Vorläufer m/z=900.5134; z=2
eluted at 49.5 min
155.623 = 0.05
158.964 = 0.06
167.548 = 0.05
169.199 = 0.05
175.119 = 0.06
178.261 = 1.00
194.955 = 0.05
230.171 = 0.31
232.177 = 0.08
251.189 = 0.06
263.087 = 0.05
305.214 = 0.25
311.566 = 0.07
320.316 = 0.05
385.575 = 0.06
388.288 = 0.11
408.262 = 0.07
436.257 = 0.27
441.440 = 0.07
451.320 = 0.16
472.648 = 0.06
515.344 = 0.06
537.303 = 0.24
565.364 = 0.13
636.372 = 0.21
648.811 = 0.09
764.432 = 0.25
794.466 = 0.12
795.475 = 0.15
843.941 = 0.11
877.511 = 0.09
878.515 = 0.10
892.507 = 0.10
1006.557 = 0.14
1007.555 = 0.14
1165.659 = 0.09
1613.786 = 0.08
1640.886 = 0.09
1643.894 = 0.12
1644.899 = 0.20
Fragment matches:
y1 451.320
y2 565.364
y4 794.466
b1 436.257
b2 537.303
b3 636.372
b4 764.432
b5 877.511
b6 1006.557
a1 408.262
tag ion 305.214
b5 isotope 878.515
b6 isotope 1007.555
Sequences that fit:
#1 (+304.21)-MTVQLETQNK(+304.21): 0.99
Monoisotopic mass: 1799.0108 Da | From protein: Biliverdin reductase A (Blvra, Q9CY64) | Measured neutral mass: 1799.012 Da | Residues whose order the peaks leave open: T7-Q8

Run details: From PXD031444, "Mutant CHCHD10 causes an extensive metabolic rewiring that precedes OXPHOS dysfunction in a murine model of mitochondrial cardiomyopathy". The analysed material came from Mus musculus. Sample details: material: heart. Protease: trypsin. Fragmentation: HCD; instrument: Orbitrap Fusion Lumos.